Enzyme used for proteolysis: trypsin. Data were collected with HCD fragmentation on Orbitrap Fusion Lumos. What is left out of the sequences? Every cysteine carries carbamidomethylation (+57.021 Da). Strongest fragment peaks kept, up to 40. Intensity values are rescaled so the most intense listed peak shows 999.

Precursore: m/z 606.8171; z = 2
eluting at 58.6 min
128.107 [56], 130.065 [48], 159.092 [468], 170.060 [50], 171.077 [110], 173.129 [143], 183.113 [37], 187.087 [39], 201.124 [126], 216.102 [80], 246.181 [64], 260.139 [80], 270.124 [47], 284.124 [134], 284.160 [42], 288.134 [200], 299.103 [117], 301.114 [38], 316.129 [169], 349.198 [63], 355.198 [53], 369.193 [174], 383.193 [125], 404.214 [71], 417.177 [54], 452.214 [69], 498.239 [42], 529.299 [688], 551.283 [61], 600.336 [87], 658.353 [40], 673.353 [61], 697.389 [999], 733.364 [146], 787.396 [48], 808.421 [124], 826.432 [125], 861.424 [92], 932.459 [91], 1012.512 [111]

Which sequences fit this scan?
VTWEPAPGEVK
Certainty: confident

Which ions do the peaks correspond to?
immonium W = 159.092 | a(2) = 173.129 | b(2)-H2O = 183.113 | b(2) = 201.124 | y(2) = 246.181 | internal TW-CO = 260.139 | internal TW-H2O = 270.124 | internal PGE = 284.124 | internal TW = 288.134 | internal WE = 316.129 | y(7)²⁺ = 349.198 | b(3)-H2O = 369.193 | internal PGEV = 383.193 | internal TWE = 417.177 | internal PAPGE = 452.214 | b(4)-H2O = 498.239 | y(5) = 529.299 | internal PAPGEV = 551.283 | y(6) = 600.336 | y(7) = 697.389 | y(8)-H2O = 808.421 | y(8) = 826.432 | y(9) = 1012.512

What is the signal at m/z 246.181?
The peak at m/z 246.181 is assigned to y(2), which represents the last 2 residues (VK), charge 1+.

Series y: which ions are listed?
y2, y5, y6, y7, y8 and y9.

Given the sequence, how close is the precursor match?
Calculation gives m/z 606.8166, hence an error of +0.8 ppm.

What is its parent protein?
Collagen alpha-1(XII) chain (COL12A1, Q99715), residues 1105 to 1115.